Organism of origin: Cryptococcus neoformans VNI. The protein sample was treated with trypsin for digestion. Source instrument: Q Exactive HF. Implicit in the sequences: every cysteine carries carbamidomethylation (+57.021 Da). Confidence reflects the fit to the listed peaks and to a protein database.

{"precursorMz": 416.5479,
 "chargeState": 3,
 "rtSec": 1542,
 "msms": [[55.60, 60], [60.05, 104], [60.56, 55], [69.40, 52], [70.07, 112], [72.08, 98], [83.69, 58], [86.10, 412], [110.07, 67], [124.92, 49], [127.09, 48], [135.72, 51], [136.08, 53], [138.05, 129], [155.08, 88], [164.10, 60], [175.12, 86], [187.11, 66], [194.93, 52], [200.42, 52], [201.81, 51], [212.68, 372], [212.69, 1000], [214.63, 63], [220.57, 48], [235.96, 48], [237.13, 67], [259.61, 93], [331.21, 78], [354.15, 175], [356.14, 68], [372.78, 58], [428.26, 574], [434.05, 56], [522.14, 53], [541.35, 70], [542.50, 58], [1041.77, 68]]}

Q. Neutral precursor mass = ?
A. Result 1246.622 Da; calc: (m/z − 1.00728) × 3.

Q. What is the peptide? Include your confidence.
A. AM[+15.9949]HVHDLPVGR
Probability correct: 99%

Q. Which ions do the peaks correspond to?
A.
* 70.07 = imm(P)
* 72.08 = imm(V)
* 86.10 = imm(L/I)
* 110.07 = imm(H)
* 155.08 = b2-CH4SO
* 175.12 = y1
* 214.63 = y4^2
* 331.21 = y3
* 354.15 = b6^2
* 356.14 = b3
* 428.26 = y4
* 541.35 = y5

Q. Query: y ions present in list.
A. y1, y3, y4 and y5.

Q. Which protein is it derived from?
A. Peroxiredoxin (Alkyl hydroperoxide reductase subunit C) (CNAG_03482, J9VQF1), residues 142 to 152.

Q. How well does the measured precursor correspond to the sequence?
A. Theoretical m/z 416.5486; mass error -1.8 ppm.